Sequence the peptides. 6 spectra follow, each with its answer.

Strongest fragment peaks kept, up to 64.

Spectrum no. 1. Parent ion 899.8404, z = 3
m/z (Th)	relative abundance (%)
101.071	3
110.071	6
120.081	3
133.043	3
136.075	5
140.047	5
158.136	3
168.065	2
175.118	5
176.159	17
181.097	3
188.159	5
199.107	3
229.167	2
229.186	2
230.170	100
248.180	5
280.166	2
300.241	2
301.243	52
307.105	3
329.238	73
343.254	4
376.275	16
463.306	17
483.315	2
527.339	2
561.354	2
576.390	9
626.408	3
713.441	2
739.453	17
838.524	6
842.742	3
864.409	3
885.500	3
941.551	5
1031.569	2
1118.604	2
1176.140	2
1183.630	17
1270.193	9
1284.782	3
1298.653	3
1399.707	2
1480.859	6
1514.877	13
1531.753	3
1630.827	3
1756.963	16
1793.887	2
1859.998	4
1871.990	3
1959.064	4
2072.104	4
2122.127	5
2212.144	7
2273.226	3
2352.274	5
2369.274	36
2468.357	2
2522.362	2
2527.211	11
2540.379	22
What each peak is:
101.071	immonium Q
133.043	immonium C(cam)
136.075	immonium Y
181.097	internal PT-H2O
199.107	internal PT
230.170	tag ion
301.243	a1
329.238	b1
376.275	y1
463.306	y2
527.339	b3
576.390	y3
626.408	b4
713.441	b5
739.453	y4
838.524	y5
941.551	b7
1176.140	y17-H2O++
1183.630	y8
1298.653	y9
1399.707	y10
1514.877	b10
1756.963	y11
1859.998	b13
1871.990	y12
1959.064	b14
2072.104	y14
2122.127	b15
2369.274	y17
Peptide call: [TMT6plex]-VPTVSIDK[TMT6plex]TDGC[Carbamidomethyl]QVYLSK[TMT6plex] [confident, 99%]
Mods: a TMT 6/10/11-plex tag on the N-terminus, a TMT 6/10/11-plex tag on K8, carbamidomethylation on C12 and a TMT 6/10/11-plex tag on K18
Calculated monoisotopic mass: 2696.5027 Da
Backbone bonds with an ion: 14 of 17
From protein: Adenylyl cyclase-associated protein (NEMVEDRAFT_v1g161560, A7RQH5)

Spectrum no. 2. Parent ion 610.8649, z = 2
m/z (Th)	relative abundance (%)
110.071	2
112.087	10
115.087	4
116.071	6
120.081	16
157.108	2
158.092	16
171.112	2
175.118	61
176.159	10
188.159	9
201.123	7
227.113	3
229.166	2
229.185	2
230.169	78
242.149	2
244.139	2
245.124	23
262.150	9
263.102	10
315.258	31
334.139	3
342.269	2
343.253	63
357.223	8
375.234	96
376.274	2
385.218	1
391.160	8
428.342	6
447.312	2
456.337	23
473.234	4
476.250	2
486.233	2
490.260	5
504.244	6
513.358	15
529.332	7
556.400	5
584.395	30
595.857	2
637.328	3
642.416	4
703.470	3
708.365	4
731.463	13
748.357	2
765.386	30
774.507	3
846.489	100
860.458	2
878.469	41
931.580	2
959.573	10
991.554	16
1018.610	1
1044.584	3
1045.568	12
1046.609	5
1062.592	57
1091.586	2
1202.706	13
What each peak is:
112.087	immonium R-NH3
120.081	immonium F
157.108	y1-H2O
158.092	y1-NH3
171.112	internal IG
175.118	y1
201.123	internal IS
230.169	tag ion
242.149	internal IGA
244.139	y2-H2O
245.124	y2-NH3
262.150	y2
263.102	internal FD
315.258	a1
334.139	internal AFD
343.253	b1
357.223	y3-H2O
375.234	y3
391.160	internal GAFD
428.342	a2
456.337	b2
473.234	y4-NH3
490.260	y4
513.358	b3
556.400	a4
584.395	b4
637.328	y5
703.470	a5
708.365	y6
731.463	b5
748.357	y7-NH3
765.386	y7
846.489	b6
860.458	y8-H2O
878.469	y8
931.580	a7
959.573	b7
1018.610	a8
1046.609	b8
Peptide call: [TMT6plex]-LIGAFDISR [confident, 99%]
Mods: a TMT 6/10/11-plex tag on the N-terminus
Calculated monoisotopic mass: 1219.7128 Da
Backbone bonds with an ion: 8 of 8
From protein: Uncharacterized protein (NEMVEDRAFT_v1g207295, A7S5X4)

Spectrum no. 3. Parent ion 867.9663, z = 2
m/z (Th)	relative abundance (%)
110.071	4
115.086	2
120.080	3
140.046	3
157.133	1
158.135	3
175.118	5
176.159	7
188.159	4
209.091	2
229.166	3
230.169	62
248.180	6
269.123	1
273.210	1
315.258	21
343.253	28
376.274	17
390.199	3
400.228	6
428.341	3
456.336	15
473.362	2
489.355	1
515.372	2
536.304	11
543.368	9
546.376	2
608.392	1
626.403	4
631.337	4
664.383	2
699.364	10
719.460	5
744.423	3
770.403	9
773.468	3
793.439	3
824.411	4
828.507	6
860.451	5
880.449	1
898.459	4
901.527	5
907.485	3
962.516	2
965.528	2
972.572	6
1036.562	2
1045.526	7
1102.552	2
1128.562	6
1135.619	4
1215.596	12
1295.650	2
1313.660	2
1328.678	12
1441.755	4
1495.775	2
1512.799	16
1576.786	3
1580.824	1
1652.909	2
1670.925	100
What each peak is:
120.080	immonium F
230.169	tag ion
315.258	a1
343.253	b1
376.274	y1
428.341	a2
456.336	b2
515.372	a3
536.304	y2
543.368	b3
626.403	b4-CH4SO
699.364	y3
770.403	y4
773.468	b5-CH4SO
898.459	y5
901.527	b6-CH4SO
965.528	b6
972.572	b7-CH4SO
1036.562	b7
1045.526	y6
1128.562	y7-CH4SO
1215.596	y8-CH4SO
1295.650	b9-CH4SO
1328.678	y9-CH4SO
Peptide call: [TMT6plex]-IISM[Oxidation]FQAYC[Carbamidomethyl]K[TMT6plex] [confident, 99%]
Mods: a TMT 6/10/11-plex tag on the N-terminus, oxidation on M4, carbamidomethylation on C9 and a TMT 6/10/11-plex tag on K10
Calculated monoisotopic mass: 1733.9250 Da
Backbone bonds with an ion: 9 of 9
From protein: Myosin motor domain-containing protein (NEMVEDRAFT_v1g60683, A7RUF8)

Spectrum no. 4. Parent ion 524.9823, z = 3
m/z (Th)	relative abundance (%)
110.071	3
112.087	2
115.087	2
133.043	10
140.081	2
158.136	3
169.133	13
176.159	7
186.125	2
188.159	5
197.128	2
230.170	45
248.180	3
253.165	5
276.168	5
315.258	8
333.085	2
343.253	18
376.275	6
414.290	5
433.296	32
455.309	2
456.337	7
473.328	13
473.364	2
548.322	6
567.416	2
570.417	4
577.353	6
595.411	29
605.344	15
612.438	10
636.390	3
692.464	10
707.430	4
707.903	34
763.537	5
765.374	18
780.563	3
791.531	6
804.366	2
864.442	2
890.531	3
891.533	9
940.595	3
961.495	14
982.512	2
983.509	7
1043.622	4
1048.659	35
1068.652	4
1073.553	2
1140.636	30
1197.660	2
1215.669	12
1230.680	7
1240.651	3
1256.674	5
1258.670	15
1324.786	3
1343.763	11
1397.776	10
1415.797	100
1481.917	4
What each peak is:
112.087	immonium R-NH3
133.043	immonium C(cam)
230.170	tag ion
315.258	a1
333.085	internal C[Carbamidomethyl]GD
343.253	b1
376.275	y1
433.296	y2
456.337	b2
548.322	y3
595.411	b3-NH3
605.344	y4
612.438	b3
692.464	b4-NH3
765.374	y5
791.531	b5-NH3
864.442	y6
961.495	y7
1140.636	b8
1197.660	b9
1230.680	y9
Peptide call: [TMT6plex]-ILRPVC[Carbamidomethyl]GDGK[TMT6plex] [confident, 99%]
Mods: a TMT 6/10/11-plex tag on the N-terminus, carbamidomethylation on C6 and a TMT 6/10/11-plex tag on K10
Calculated monoisotopic mass: 1571.9223 Da
Backbone bonds with an ion: 9 of 9
From protein: Kazal-like domain-containing protein (NEMVEDRAFT_v1g205537, A7S1Y8)

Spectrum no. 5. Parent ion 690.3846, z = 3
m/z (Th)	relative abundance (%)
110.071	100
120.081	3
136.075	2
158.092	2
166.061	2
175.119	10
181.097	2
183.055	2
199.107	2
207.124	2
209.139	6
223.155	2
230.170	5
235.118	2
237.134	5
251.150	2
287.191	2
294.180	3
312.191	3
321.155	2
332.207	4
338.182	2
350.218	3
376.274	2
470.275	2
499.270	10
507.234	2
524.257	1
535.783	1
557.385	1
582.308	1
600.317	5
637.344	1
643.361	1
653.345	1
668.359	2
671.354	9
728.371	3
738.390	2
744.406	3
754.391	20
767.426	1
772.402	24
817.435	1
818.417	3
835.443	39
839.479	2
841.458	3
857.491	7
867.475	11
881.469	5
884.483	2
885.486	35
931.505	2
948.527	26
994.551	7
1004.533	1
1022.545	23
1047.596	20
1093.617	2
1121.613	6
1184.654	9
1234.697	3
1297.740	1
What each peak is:
110.071	immonium H
136.075	immonium Y
158.092	y1-NH3
175.119	y1
181.097	internal PT-H2O
199.107	internal PT
209.139	internal HV-CO
223.155	internal LH-CO
230.170	tag ion
237.134	internal HV
251.150	internal LH
287.191	b1
294.180	internal LPT-H2O
312.191	internal LPT
321.155	y2-NH3
338.182	y2
350.218	internal LHV
499.270	b3
507.234	y3-NH3
524.257	y3
582.308	b4-H2O
600.317	b4
637.344	y4
643.361	a5
653.345	b5-H2O
671.354	b5
738.390	y5
744.406	a6
754.391	b6-H2O
772.402	b6
817.435	y6-H2O
818.417	y6-NH3
835.443	y6
857.491	a7
867.475	b7-H2O
885.486	b7
931.505	y7-NH3
948.527	y7
994.551	a8
1004.533	b8-H2O
1022.545	b8
1047.596	y8
1093.617	a9
1121.613	b9
1184.654	y9
1234.697	b10
1297.740	y10
Peptide call: [TMT6plex]-GPDTATLHVLPTLWYR [confident, 99%]
Mods: a TMT 6/10/11-plex tag on the N-terminus
Calculated monoisotopic mass: 2068.1309 Da
Backbone bonds with an ion: 14 of 15
From protein: Mannosylglycerate hydrolase MGH1-like glycoside hydrolase domain-containing protein (NEMVEDRAFT_v1g208515, A7S8Q7)

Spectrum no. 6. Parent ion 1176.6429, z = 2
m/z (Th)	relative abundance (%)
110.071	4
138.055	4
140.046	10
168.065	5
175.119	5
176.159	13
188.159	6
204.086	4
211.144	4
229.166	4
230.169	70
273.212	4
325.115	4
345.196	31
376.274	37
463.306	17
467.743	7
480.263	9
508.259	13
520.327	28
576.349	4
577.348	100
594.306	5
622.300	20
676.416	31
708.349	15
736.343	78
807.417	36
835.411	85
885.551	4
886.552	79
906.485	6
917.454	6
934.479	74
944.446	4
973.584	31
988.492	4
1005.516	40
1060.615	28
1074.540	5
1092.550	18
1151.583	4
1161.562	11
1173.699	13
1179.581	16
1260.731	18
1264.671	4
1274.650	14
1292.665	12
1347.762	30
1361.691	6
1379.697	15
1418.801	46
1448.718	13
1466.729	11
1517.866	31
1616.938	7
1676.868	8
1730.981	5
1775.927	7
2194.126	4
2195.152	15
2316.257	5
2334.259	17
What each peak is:
211.144	internal PL
230.169	tag ion
345.196	b1
376.274	y1
463.306	y2
480.263	a2
508.259	b2
520.327	y3
577.348	y4
594.306	a3
622.300	b3
676.416	y5
708.349	a4
736.343	b4
807.417	a5
835.411	b5
886.552	y7
906.485	a6
917.454	b6-NH3
934.479	b6
973.584	y8
988.492	b7-NH3
1005.516	b7
1060.615	y9
1074.540	b8-H2O
1092.550	b8
1151.583	a9
1161.562	b9-H2O
1173.699	y10
1179.581	b9
1260.731	y11
1264.671	a10
1274.650	b10-H2O
1292.665	b10
1347.762	y12
1361.691	b11-H2O
1379.697	b11
1418.801	y13
1448.718	b12-H2O
1466.729	b12
1517.866	y14
1616.938	y15
1676.868	b14
1730.981	y16
1775.927	b15
Peptide call: [TMT6plex]-DYNNVVASSLSSPLVGGSK[TMT6plex] [confident, 99%]
Mods: a TMT 6/10/11-plex tag on the N-terminus and a TMT 6/10/11-plex tag on K19
Calculated monoisotopic mass: 2351.2738 Da
Backbone bonds with an ion: 17 of 18
From protein: Thymus-specific serine protease (NEMVEDRAFT_v1g175585, A7SYK4)

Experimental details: Organism: Nematostella vectensis. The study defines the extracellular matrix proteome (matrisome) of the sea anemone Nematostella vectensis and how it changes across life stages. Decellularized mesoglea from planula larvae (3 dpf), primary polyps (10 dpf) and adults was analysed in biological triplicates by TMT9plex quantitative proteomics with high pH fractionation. Enzyme used for proteolysis: trypsin. Tandem mass spectra were obtained on Q Exactive.